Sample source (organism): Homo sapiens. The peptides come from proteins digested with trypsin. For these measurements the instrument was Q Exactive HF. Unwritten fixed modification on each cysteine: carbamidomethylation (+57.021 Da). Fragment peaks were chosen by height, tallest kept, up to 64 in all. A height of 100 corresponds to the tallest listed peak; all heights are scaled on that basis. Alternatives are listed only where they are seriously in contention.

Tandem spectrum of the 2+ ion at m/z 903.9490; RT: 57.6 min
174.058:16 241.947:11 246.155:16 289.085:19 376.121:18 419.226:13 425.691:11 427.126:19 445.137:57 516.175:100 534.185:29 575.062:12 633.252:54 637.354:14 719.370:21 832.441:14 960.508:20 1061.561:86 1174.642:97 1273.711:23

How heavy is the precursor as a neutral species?
The neutral mass is 1805.883 Da, from (m/z − 1.00728) × 2.

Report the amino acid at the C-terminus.
That is arginine (R).

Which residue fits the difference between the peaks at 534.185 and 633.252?
The spacing comes out at 99.067. That corresponds to valine (V), residue mass 99.068.

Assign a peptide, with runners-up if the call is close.
[Acetyl]-MDSSAVITQISKEEAR
How sure: 99%

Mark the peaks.
174.058 is b1+, 246.155 is y2+, 289.085 is b2+, 376.121 is b3+, 445.137 is b4-H2O+, 516.175 is b5-H2O+, 534.185 is b5+, 633.252 is b6+, 637.354 is y11++, 719.370 is y6+, 832.441 is y7+, 960.508 is y8+, 1061.561 is y9+, 1174.642 is y10+, 1273.711 is y11+

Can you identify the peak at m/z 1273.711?
The peak at m/z 1273.711 is y11+: the last 11 residues (VITQISKEEAR), charge 1+.

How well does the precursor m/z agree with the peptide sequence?
The m/z calculates to 903.9487, so the error is +0.3 ppm.

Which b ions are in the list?
b1, b2, b3, b5 and b6.